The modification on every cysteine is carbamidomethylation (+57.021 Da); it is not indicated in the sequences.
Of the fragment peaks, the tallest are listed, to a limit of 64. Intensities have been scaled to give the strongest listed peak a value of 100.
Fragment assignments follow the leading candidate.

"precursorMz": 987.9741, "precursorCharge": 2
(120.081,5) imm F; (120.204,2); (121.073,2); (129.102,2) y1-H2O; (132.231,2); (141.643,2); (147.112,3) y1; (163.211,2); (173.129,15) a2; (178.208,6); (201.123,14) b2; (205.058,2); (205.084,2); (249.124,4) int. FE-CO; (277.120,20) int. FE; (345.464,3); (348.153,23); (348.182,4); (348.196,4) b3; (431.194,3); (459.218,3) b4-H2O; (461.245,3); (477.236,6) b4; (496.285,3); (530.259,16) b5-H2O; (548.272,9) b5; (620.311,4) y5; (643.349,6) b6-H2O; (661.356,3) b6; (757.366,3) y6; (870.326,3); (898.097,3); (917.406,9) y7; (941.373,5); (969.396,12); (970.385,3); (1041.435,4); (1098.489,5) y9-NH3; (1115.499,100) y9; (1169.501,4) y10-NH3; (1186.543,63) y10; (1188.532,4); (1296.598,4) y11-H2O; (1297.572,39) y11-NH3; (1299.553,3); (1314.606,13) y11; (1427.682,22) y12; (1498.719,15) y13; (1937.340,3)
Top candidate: TVFEALQAPTCHENMVK, 0.99
Modified residues: only the fixed ones; Chemical formula: C85H135N23O27S2; Monoisotopic mass: 1973.9339 Da; Bond coverage: 11 of 16; Measured neutral mass: 1973.934 Da

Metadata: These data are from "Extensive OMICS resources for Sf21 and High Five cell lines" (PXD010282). Species listed for the study: Spodoptera frugiperda and Trichoplusia ni. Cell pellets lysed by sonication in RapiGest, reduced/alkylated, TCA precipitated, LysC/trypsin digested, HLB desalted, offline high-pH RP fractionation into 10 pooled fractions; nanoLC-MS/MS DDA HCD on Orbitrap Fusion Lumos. Sample details: strain: High Five; material: cells; extract: tryptic peptides, high pH reversed-phase prefractionated; method: MaxQuant Andromeda peak list, HCD FTMS. Proteolysis: trypsin. Peaks come from MaxQuant's processed lists, in which most multiply charged fragments are given as 1+.